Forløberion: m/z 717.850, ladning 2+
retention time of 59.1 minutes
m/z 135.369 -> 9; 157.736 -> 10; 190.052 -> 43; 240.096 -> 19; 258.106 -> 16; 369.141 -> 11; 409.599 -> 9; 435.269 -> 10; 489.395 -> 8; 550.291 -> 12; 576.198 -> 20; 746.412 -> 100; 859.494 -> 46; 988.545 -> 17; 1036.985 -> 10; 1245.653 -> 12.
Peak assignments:
ion	m/z
y3	435.269
y4	550.291
y6	746.412
y7	859.494
y8	988.545
y10	1245.653
b1	190.052
b4	576.198
EQ-H2O internal	240.096
EQ internal	258.106
Rank 1: (+42.01)-M(+15.99)EQELPVDIFR (99%)
Modified residues: acetylation on the N-terminus and oxidation on M1 | Molecular formula: C63H99N15O21S | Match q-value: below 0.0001 | Protein match: F-box domain-containing protein (CELE_Y32B12B.2, Q9XX35) | Position in protein: 1-11 | Taxon: Caenorhabditis elegans | Neutral mass: 1433.685 Da

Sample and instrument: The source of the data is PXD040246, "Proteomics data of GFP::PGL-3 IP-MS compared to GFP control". Organism(s): Caenorhabditis elegans. Experimental condition: material: embryos; treatment: heat stress (26 °C); extract: GFP-Trap immunoprecipitation. Digest: trypsin. MS/MS on Orbitrap Exploris 480, fragmentation by HCD.